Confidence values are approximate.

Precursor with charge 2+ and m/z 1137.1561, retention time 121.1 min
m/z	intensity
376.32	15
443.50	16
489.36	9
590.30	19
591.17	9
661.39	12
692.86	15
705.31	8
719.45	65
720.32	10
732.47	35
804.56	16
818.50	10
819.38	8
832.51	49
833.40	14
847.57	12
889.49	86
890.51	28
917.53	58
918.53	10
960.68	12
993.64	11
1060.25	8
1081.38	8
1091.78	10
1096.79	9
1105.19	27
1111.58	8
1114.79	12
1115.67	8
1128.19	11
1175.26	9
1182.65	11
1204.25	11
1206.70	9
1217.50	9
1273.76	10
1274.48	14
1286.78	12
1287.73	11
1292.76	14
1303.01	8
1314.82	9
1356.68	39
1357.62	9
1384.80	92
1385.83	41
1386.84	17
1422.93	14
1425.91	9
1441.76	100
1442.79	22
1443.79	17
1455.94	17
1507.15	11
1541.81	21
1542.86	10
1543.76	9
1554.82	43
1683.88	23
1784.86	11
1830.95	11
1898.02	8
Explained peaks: y(1) +K[TMT6plex] at 376.32; y(2) +L at 489.36; y(4) +AT at 661.39; y(5) +A at 732.47; y(6) +D at 847.57; y(7) +L at 960.68; y(10) +PVM at 1287.73; y(11) +P at 1384.80; y(11)++ at 692.86; y(12) +G at 1441.76; y(13) +L at 1554.82; y(15) +FE at 1830.95; b(4) at 719.45; b(5) +L at 832.51; b(6) +G at 889.49; b(9) +PPV at 1182.65; b(12) +MLD at 1541.81; b(15) +AAT at 1784.86; b(16) +L at 1898.02; a(5) at 804.56; b(3) or y(3) at 590.30; b(14) or y(14) at 1683.88; parent-H2O++ at 1128.19; b(4) isotope at 720.32; b(5) isotope at 833.40; b(6) isotope at 890.51; y(11) isotope at 1385.83; y(12) isotope at 1442.79; b(12) isotope at 1542.86
Peptide: [TMT6plex]-NVFELGPPVMLDAATLK[TMT6plex], 0.99
PTMs: a TMT 6/10/11-plex tag on the N-terminus and a TMT 6/10/11-plex tag on K17
Molecular formula: C99[13C]8H175N21[15N]2O28S
Monoisotopic mass: 2272.2907 Da
Bonds covered: 12 of 16
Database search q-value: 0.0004
Source protein: Interferon-related developmental regulator 1 (Ifrd1, P19182)
Observed mass: 2272.298 Da
Order not fixed by the main ion series: N1-V2, F3-E4, P8-V9, A14-T15

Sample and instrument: The sample material stems from Mus musculus. Proteolysis: trypsin. The mass spectrometer used was LTQ Orbitrap Velos, with CID as the fragmentation method. Fragment tolerance: 0.5 m/z.